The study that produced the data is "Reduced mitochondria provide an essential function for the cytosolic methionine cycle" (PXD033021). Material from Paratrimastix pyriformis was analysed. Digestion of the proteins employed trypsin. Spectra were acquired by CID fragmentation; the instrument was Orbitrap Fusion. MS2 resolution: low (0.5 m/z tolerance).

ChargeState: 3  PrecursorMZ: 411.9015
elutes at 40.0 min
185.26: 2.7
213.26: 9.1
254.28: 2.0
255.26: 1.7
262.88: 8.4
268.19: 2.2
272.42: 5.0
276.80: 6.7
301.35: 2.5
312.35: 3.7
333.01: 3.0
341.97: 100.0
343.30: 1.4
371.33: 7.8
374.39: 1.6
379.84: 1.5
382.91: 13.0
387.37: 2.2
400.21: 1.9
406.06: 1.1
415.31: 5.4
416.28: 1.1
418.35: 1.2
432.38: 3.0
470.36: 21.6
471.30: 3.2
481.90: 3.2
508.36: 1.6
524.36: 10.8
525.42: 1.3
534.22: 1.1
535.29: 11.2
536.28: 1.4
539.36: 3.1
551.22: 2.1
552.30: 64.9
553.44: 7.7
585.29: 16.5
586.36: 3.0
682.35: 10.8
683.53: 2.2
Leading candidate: [TMT6plex]-ANHPDVVPR
Confidence: 99%
PTMs: a TMT 6/10/11-plex tag on the N-terminus
Molecular formula: C51[13C]4H89N16[15N]O15
Calculated mass: 1232.6829 Da
Error: -0.2 ppm
Intensity explained: 86%
Bonds covered: 7 of 8
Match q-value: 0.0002
Protein match: Phosphorylase superfamily protein (PAPYR_2358, A0ABQ8UQ64)
Protein positions: 168-176
Protein's organism: Paratrimastix pyriformis
Observed mass: 1232.683 Da
Order not fixed by the main ion series: P8-R9
Peak identities:
| m/z | ion |
|---|---|
| 272.42 | y2 |
| 371.33 | y3 |
| 470.36 | y4 |
| 585.29 | y5 |
| 682.35 | y6 |
| 341.97 | y6²⁺ |
| 301.35 | b1 |
| 415.31 | b2 |
| 552.30 | b3 |
| 276.80 | b3²⁺ |
| 382.91 | b5²⁺ |
| 432.38 | b6²⁺ |
| 481.90 | b7²⁺ |
| 254.28 | y2-H2O |
| 535.29 | b3-NH3 |
| 387.37 | a2 |
| 524.36 | a3 |
| 416.28 | b2 13C |
| 471.30 | y4 13C |
| 536.28 | b3-NH3 13C |
| 553.44 | b3 13C |
| 586.36 | y5 13C |
| 683.53 | y6 13C |